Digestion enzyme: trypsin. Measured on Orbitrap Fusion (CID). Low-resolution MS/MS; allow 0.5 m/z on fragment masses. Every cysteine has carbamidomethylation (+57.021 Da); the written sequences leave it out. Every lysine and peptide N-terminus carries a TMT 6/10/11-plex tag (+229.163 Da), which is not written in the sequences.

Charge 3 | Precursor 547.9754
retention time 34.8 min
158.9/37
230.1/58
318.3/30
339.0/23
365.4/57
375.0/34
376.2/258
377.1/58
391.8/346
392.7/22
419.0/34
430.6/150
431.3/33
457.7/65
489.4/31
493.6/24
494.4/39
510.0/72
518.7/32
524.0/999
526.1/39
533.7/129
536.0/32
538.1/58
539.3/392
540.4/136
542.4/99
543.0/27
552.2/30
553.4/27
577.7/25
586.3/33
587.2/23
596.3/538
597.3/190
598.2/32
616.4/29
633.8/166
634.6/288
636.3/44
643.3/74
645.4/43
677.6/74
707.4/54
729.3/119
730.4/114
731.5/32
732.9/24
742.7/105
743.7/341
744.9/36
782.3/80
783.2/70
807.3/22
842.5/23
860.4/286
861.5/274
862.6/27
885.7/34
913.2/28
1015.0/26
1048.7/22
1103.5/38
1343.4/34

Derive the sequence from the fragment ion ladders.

Converting the precursor at m/z 547.9754 (3+) to neutral mass gives 1640.904 Da.

Take water plus a proton (19.018) as the start and read the y series from the C-terminus:
y1 376.2: +357.2 = K(+229.16)
y2 539.3: +163.1 = Y
y3 596.3: +57.0 = G
y4 782.3: +186.0 = W
MH+ exceeds the last y ion by 859.6, corresponding to an unresolved gap

Reading from the N-terminal end, the b series starts at a proton (1.007):
b ion 616.4: +615.4 = an unresolved gap
b ion 729.3: +112.9 = L/I
b ion 860.4: +131.1 = M
b ion 1103.5: +243.1 = a gap that could be D + Q, or E + N, or G + W, or R + S
Interval from the last b ion to the full peptide (MH+ less H2O): 520.4 = a gap that could be K(+229.16) + Y

The steps fix [gap 615.4]LMWGYK, where a mass stands for residues that they leave open. Read L as L or I.

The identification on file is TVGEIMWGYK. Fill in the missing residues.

Gap 615.4 -> (tmt)-TVGE (615.343)
Whole peptide: calculated 1640.900 Da, measured 1640.904.

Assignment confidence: very high
What each peak is: 158.9: imm(W), 365.4: b5(2+), 376.2: y1, 377.1: y1 iso1, 391.8: y4(2+), 430.6: b6(2+), 524.0: b7(2+), 539.3: y2, 540.4: y2 iso1, 552.2: b8(2+), 596.3: y3, 597.3: y3 iso1, 616.4: b4, 633.8: b9(2+), 729.3: b5, 782.3: y4, 842.5: b6-18, 860.4: b6, 1103.5: b8